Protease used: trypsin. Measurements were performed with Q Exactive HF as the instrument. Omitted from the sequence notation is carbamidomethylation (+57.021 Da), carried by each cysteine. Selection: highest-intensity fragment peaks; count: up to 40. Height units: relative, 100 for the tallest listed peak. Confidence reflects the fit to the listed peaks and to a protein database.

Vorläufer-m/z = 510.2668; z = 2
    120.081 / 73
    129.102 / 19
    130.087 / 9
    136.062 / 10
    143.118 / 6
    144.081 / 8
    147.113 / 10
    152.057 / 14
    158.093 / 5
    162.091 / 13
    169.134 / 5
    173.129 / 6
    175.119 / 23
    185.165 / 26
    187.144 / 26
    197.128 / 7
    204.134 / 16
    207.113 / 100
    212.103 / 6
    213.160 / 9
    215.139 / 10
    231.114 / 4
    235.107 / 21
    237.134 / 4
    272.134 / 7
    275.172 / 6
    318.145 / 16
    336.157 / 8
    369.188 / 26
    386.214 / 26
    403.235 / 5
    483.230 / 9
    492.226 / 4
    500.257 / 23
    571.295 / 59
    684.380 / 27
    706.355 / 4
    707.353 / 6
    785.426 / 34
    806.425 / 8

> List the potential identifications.
SFTLANPNR
Match probability: 99%

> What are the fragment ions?
120.081 [imm. F], 158.093 [y1-NH3+], 175.119 [y1+], 187.144 [int(TL-CO)], 197.128 [int(TL-H2O)], 207.113 [a2+], 212.103 [int(NP)], 215.139 [int(TL)], 235.107 [b2+], 272.134 [y2-NH3+], 318.145 [b3-H2O+], 336.157 [b3+], 369.188 [y3-NH3+], 386.214 [y3+], 483.230 [y4-NH3+], 500.257 [y4+], 571.295 [y5+], 684.380 [y6+], 785.426 [y7+]

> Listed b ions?
b2 and b3.

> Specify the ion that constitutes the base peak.
At m/z 207.113: a2+, corresponding to the first 2 residues (SF), charge 1+, minus CO.

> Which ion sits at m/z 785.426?
What appears at m/z 785.426 is y7+, namely the last 7 residues (TLANPNR), charge 1+.